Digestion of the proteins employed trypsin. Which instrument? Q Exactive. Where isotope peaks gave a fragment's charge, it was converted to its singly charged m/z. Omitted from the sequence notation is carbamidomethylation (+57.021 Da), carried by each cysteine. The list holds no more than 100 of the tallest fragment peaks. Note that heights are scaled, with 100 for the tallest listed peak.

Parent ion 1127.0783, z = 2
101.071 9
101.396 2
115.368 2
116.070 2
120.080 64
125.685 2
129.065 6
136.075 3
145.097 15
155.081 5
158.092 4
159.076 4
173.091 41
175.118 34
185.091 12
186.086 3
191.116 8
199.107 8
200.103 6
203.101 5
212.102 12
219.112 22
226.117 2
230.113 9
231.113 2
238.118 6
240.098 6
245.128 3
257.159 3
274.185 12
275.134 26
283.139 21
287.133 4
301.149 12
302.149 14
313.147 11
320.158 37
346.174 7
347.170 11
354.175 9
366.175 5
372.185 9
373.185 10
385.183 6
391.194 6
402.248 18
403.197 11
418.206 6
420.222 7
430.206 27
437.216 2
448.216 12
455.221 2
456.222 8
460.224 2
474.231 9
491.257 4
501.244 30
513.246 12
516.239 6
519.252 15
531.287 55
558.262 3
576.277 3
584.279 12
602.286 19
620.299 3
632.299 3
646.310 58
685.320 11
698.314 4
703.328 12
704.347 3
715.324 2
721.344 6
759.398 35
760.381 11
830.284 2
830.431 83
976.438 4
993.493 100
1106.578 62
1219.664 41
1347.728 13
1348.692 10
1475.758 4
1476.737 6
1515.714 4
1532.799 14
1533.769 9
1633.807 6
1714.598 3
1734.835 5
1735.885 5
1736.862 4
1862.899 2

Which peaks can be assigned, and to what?
175.118 = y1 | 274.185 = y2 | 402.248 = y3 | 531.287 = y4 | 646.310 = y5 | 759.398 = y6 | 830.431 = y7 | 993.493 = y8 | 1106.578 = y9 | 1219.664 = y10 | 1347.728 = y11 | 1475.758 = y12 | 1532.799 = y13 | 173.091 = b2 | 320.158 = b3 | 391.194 = b4 | 448.216 = b5 | 519.252 = b6 | 620.299 = b7 | 721.344 = b8 | 158.092 = y1-NH3 | 257.159 = y2-NH3 | 155.081 = b2-H2O | 302.149 = b3-H2O | 373.185 = b4-H2O | 430.206 = b5-H2O | 501.244 = b6-H2O | 602.286 = b7-H2O | 703.328 = b8-H2O | 1476.737 = b15-H2O | 145.097 = a2 | 420.222 = a5 | 491.257 = a6 | 129.065 = internal-AG | 159.076 = internal-TG | 185.091 = internal-TT-H2O | 186.086 = internal-GQ | 191.116 = internal-AF-CO | 200.103 = internal-AGA | 203.101 = internal-TT | 212.102 = internal-GAT-H2O | 219.112 = internal-AF | 230.113 = internal-GAT | 287.133 = internal-TGQ | 301.149 = internal-AGAT | 347.170 = internal-AFAG | 101.071 = immonium Q | 120.080 = immonium F | 136.075 = immonium Y

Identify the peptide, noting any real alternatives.
TAFAGATTGQQLLYALDEQVR [99%]

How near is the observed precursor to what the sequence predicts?
Referenced to the computed m/z of 1127.0791, the error is -0.7 ppm.

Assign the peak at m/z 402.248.
mz=402.248; ion=y3; description=the last 3 residues (QVR), charge 1+

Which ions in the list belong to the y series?
y1, y2, y3, y4, y5, y6, y7, y8, y9, y10, y11, y12 and y13.

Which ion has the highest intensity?
The peak at m/z 993.493 is assigned to y8, which represents the last 8 residues (YALDEQVR), charge 1+.